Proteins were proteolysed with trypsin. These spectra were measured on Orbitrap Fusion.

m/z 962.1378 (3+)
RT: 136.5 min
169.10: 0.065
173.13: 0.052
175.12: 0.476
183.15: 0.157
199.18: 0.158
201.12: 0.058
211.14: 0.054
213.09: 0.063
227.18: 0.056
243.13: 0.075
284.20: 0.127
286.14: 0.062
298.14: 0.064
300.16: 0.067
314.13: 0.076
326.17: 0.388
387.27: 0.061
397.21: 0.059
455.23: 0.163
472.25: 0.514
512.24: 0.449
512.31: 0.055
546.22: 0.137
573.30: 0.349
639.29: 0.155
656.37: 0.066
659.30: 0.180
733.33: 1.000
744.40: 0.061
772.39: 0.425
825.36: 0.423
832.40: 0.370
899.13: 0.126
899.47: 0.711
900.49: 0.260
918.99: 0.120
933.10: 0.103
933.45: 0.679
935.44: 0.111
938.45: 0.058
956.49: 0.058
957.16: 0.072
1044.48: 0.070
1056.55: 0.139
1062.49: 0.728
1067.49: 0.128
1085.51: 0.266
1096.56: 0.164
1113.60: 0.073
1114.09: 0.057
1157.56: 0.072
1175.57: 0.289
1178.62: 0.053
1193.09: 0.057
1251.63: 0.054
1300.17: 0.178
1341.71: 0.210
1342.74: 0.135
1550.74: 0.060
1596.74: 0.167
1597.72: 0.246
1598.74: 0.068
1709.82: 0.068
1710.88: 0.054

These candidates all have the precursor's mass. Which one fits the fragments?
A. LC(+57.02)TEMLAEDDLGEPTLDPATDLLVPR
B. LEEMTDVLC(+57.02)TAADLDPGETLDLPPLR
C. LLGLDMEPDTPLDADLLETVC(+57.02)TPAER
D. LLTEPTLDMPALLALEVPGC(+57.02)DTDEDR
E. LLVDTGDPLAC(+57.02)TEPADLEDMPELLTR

C, namely LLGLDMEPDTPLDADLLETVC(+57.02)TPAER. Tally of matched b and y ions: 1 for A, 2 for B, 15 for C, 2 for D and 2 for E.

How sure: 0.99
Labelled peaks:
- 169.10: internal PA
- 173.13: internal TV-CO
- 175.12: y1
- 183.15: internal PL-CO
- 199.18: a2
- 201.12: internal TV
- 211.14: internal PL
- 213.09: internal PD
- 227.18: b2
- 243.13: internal LE
- 284.20: b3
- 286.14: internal GLD
- 298.14: internal PAE
- 300.16: internal LDA
- 314.13: internal PDT
- 326.17: internal PLD
- 397.21: internal PLDA
- 455.23: y4-NH3
- 472.25: y4
- 512.24: internal PLDAD
- 512.31: b5
- 573.30: y5
- 639.29: internal PDTPLD
- 733.33: y6
- 772.39: b7
- 832.40: y7
- 933.45: y8
- 1044.48: y9-H2O
- 1062.49: y9
- 1085.51: b10
- 1157.56: y10-H2O
- 1175.57: y10
- 1596.74: b15
- 1709.82: b16